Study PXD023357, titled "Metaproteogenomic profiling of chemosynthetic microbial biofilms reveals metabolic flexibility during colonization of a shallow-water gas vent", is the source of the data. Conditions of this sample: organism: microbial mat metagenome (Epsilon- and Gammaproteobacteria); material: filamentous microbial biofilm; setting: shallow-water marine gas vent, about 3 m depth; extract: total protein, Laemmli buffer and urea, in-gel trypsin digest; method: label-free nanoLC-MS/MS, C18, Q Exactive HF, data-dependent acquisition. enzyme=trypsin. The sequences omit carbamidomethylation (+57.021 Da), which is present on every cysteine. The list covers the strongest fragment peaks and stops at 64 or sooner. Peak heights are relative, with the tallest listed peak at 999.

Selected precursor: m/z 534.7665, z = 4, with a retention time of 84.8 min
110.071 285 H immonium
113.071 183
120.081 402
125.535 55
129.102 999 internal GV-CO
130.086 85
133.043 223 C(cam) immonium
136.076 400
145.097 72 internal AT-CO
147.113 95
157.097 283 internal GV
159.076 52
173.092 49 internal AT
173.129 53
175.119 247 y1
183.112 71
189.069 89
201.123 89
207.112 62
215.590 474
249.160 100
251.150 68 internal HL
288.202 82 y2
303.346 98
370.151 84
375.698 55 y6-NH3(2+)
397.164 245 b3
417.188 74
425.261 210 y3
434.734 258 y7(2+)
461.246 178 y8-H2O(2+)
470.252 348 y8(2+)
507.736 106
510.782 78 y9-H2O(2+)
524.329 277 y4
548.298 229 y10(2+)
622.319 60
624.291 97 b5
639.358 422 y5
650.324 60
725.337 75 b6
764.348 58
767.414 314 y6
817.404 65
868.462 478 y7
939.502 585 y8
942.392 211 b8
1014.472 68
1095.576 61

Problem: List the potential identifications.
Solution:
* VCHLNTCGVGVATQDVHLR (prob. 0.99)

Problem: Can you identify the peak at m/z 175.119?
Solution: That peak, m/z 175.119, is y1: the last residue (R), charge 1+.